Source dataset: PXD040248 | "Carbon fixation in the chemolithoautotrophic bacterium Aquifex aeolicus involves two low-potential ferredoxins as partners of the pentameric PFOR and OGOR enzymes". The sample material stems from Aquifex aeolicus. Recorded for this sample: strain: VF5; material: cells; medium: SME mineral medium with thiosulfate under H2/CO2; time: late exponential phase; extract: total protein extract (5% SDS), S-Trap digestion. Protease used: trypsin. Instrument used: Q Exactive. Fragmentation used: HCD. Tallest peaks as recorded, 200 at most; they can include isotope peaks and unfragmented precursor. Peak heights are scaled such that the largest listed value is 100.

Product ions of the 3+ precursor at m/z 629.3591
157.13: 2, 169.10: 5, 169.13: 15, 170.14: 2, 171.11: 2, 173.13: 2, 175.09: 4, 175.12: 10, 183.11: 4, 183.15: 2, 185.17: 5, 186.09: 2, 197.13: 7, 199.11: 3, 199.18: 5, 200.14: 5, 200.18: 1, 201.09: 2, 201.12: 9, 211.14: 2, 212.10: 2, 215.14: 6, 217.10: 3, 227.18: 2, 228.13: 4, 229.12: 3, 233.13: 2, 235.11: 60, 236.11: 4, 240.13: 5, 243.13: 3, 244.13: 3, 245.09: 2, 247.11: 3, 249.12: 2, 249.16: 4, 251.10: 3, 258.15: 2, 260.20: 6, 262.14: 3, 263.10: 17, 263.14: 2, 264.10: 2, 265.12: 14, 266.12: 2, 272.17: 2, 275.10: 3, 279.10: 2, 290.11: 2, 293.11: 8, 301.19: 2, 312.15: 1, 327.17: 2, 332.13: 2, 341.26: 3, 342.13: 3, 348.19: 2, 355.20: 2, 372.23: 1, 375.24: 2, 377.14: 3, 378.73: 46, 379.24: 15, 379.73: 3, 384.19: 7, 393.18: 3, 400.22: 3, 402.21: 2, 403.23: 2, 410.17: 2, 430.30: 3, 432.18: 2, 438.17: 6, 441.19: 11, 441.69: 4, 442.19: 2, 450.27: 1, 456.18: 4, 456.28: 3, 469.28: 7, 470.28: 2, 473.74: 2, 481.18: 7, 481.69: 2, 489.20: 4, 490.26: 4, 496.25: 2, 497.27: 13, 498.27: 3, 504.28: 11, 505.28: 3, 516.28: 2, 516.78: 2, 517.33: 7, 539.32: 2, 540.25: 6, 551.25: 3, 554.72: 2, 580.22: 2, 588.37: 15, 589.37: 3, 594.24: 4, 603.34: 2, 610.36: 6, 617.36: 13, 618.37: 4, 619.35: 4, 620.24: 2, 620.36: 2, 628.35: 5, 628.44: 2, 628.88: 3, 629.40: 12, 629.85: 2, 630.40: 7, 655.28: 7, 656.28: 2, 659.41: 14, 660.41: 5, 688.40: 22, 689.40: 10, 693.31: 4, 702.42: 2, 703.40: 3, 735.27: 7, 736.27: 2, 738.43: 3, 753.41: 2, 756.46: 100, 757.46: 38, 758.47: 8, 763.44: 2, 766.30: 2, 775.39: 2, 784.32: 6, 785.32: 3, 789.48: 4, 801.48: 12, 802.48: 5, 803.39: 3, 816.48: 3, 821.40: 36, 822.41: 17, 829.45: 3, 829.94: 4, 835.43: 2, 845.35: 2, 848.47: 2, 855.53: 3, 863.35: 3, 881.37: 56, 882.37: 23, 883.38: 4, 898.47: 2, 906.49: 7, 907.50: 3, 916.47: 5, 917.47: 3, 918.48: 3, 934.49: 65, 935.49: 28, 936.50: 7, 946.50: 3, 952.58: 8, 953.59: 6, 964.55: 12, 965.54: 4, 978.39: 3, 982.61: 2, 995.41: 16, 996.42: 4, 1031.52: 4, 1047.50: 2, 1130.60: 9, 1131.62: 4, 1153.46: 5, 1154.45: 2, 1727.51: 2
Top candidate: KIVDYSDLPVPAASGIIK, 99%
Elemental formula: C87H144N20O26
Calculated monoisotopic mass: 1885.0561 Da
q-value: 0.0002
Protein: N(4)-bis(aminopropyl)spermidine synthase (bpsA, O67635)
Protein positions: 39-56
Species: Aquifex aeolicus
Observed mass: 1885.055 Da
Peptide ends: one end was not made by the enzyme
Order not shown by the fragments: K1-V3, S6-D7, G15-I16, I17-K18
Fragment annotation: internal-PAA = 240.13 | internal-SGI = 258.15 | y2 = 260.20 | internal-PAAS = 327.17 | b3 = 341.26 | y8(2+) = 378.73 | y8(2+) iso1 = 379.24 | y8(2+) iso2 = 379.73 | internal-PAASG = 384.19 | b7-H2O(2+) = 402.21 | y4 = 430.30 | b4 = 456.28 | internal-PAASGI = 497.27 | internal-PAASGI iso1 = 498.27 | b9(2+) = 516.28 | b9(2+) iso1 = 516.78 | y5 = 517.33 | y6 = 588.37 | y6 iso1 = 589.37 | b5 = 619.35 | y7 = 659.41 | y7 iso1 = 660.41 | y8 = 756.46 | y8 iso1 = 757.46 | y8 iso2 = 758.47 | b7-H2O = 803.39 | b7 = 821.40 | b7 iso1 = 822.41 | y9 = 855.53 | a8 = 906.49 | a8 iso1 = 907.50 | b8-H2O = 916.47 | b8-H2O iso1 = 917.47 | b8 = 934.49 | b8 iso1 = 935.49 | b8 iso2 = 936.50 | y10 = 952.58 | y10 iso1 = 953.59 | b10 = 1130.60